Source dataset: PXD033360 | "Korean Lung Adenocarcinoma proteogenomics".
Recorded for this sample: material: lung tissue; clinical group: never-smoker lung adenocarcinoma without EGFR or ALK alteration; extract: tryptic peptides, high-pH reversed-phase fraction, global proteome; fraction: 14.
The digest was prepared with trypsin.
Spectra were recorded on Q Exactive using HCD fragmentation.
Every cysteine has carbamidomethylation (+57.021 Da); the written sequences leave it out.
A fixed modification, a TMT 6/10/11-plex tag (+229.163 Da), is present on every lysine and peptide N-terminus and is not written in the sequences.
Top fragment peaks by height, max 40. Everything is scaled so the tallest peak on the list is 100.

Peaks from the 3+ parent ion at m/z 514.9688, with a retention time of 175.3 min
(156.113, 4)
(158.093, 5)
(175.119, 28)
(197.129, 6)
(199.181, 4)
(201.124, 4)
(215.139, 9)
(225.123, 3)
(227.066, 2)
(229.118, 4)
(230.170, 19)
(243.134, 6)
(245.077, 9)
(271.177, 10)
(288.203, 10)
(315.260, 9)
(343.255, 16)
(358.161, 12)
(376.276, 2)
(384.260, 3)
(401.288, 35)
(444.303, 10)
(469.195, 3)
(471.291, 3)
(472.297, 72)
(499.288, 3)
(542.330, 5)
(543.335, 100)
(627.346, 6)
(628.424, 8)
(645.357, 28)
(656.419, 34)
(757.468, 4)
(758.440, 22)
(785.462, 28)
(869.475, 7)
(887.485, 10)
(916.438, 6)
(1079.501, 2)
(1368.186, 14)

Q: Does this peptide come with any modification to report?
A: Modified: yes (deamidation on Q2).

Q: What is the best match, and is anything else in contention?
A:
- IQ[+0.9840]AIELEDLLR: 99%

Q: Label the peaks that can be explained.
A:
158.093 → y1-NH3
175.119 → y1
201.124 → DL-CO internal
215.139 → IE-CO internal
225.123 → IE-H2O internal
227.066 → ED-H2O internal
229.118 → DL internal
230.170 → tag ion
243.134 → IE internal
245.077 → ED internal
271.177 → y2-NH3
288.203 → y2
315.260 → a1
343.255 → b1
358.161 → LED internal
384.260 → y3-NH3
401.288 → y3
444.303 → a2
472.297 → b2
499.288 → y4-NH3
543.335 → b3
627.346 → y5-H2O
628.424 → a4
645.357 → y5
656.419 → b4
757.468 → a5
758.440 → y6
785.462 → b5
869.475 → y7-H2O
887.485 → y7

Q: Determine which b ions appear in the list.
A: b1, b2, b3, b4 and b5.

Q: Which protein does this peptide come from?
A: Biglycan (BGN, P21810), residues 241 to 251.

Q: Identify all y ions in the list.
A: y1, y2, y3, y5, y6 and y7.